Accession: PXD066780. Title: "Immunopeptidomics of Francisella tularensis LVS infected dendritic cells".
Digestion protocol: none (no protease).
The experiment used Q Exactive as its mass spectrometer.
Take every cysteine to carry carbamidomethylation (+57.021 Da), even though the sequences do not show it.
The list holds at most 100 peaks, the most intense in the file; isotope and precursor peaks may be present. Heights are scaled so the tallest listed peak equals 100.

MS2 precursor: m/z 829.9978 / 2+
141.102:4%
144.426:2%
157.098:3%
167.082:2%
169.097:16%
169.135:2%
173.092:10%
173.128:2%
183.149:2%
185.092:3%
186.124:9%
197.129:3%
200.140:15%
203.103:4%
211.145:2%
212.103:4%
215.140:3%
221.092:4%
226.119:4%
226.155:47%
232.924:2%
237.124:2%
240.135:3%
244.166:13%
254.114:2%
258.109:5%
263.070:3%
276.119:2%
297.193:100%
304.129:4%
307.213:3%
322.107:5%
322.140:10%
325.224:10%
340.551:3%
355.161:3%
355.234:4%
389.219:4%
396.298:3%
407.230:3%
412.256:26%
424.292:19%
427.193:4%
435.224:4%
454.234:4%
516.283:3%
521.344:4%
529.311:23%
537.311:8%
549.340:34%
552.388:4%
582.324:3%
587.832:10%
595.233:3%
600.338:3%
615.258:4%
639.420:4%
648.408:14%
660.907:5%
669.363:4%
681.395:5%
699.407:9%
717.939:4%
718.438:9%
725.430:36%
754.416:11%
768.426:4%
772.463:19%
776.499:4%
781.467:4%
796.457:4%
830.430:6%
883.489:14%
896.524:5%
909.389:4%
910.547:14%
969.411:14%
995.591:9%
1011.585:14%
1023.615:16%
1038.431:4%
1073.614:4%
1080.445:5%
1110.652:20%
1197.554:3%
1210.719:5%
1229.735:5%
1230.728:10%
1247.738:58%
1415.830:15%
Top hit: (-17.03)-QIPKVVKSPSSLPAKP, probability 0.99
Elemental formula: C77H131N19O21
Monoisotopic mass: 1657.9767 Da
Error: +2.6 ppm
Share of listed intensity explained: 53%
Bond coverage: 9 of 15
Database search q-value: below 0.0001
Source protein: SLAM family member 7 (Slamf7, Q8BHK6)
Protein positions: 306-321
Measured neutral mass: 1657.981 Da
Residues the ladder does not order: Q1-I2, P3-V5, S10-L12, P13-A14
Labelled peaks: 297.193 y3-H2O, 1247.738 b12, 226.155 y2-H2O, 549.340 b5, 412.256 y4, 1110.652 y11, 772.463 b15(2+), 424.292 int. PKVV, 1415.830 b14, 648.408 b6, 1011.585 y10, 883.489 y9, 244.166 y2, 325.224 int. PKV, 699.407 y7, 681.395 y7-H2O, 1229.735 b12-H2O, 796.457 y8, 521.344 a5, 717.939 y14(2+), 776.499 b7, 552.388 int. PKVVK, 639.420 int. PKVVKS, 197.129 a2